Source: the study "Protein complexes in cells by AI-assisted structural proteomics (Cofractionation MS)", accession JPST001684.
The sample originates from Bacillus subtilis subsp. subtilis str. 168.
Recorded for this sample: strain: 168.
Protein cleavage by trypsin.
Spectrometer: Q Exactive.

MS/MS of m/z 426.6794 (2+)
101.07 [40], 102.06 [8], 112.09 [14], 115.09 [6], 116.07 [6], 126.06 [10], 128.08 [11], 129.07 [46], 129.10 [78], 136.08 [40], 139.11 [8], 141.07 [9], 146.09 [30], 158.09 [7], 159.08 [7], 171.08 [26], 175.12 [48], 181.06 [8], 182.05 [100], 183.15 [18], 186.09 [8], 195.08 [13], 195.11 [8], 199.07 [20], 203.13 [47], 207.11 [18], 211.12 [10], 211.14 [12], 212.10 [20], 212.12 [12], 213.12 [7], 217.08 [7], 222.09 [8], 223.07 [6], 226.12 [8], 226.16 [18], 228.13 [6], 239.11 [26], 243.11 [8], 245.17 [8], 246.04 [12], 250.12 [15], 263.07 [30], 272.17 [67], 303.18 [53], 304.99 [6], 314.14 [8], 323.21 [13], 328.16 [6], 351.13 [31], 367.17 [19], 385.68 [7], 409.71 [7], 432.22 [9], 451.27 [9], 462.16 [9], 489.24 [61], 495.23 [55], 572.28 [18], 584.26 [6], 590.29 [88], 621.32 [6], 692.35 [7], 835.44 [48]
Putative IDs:
1. DM(ox)TGEQR	99%
PTMs: oxidation on M2 | Chemical formula: C31H53N11O15S | Theoretical neutral mass: 851.3443 Da | Backbone bonds with an ion: 5 of 6 | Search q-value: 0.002 | Taxon: Bacillus subtilis | Measured neutral mass: 851.344 Da
Peak identities:
101.07 [40] <imm Q>, 102.06 [8] <imm E>, 112.09 [14] <imm R-NH3>, 115.09 [6] <n/a>, 116.07 [6] <n/a>, 126.06 [10] <n/a>, 128.08 [11] <n/a>, 129.07 [46] <n/a>, 129.10 [78] <n/a>, 136.08 [40] <n/a>, 139.11 [8] <n/a>, 141.07 [9] <n/a>, 146.09 [30] <n/a>, 158.09 [7] <y1-NH3>, 159.08 [7] <n/a>, 171.08 [26] <n/a>, 175.12 [48] <y1>, 181.06 [8] <n/a>, 182.05 [100] <n/a>, 183.15 [18] <n/a>, 186.09 [8] <n/a>, 195.08 [13] <n/a>, 195.11 [8] <n/a>, 199.07 [20] <b2-CH4SO>, 203.13 [47] <n/a>, 207.11 [18] <n/a>, 211.12 [10] <n/a>, 211.14 [12] <n/a>, 212.10 [20] <n/a>, 212.12 [12] <n/a>, 213.12 [7] <n/a>, 217.08 [7] <n/a>, 222.09 [8] <n/a>, 223.07 [6] <n/a>, 226.12 [8] <n/a>, 226.16 [18] <n/a>, 228.13 [6] <n/a>, 239.11 [26] <n/a>, 243.11 [8] <n/a>, 245.17 [8] <n/a>, 246.04 [12] <n/a>, 250.12 [15] <n/a>, 263.07 [30] <b2>, 272.17 [67] <n/a>, 303.18 [53] <y2>, 304.99 [6] <n/a>, 314.14 [8] <n/a>, 323.21 [13] <n/a>, 328.16 [6] <n/a>, 351.13 [31] <n/a>, 367.17 [19] <n/a>, 385.68 [7] <n/a>, 409.71 [7] <n/a>, 432.22 [9] <y3>, 451.27 [9] <n/a>, 462.16 [9] <n/a>, 489.24 [61] <y4>, 495.23 [55] <n/a>, 572.28 [18] <y5-H2O>, 584.26 [6] <n/a>, 590.29 [88] <y5>, 621.32 [6] <n/a>, 692.35 [7] <n/a>, 835.44 [48] <n/a>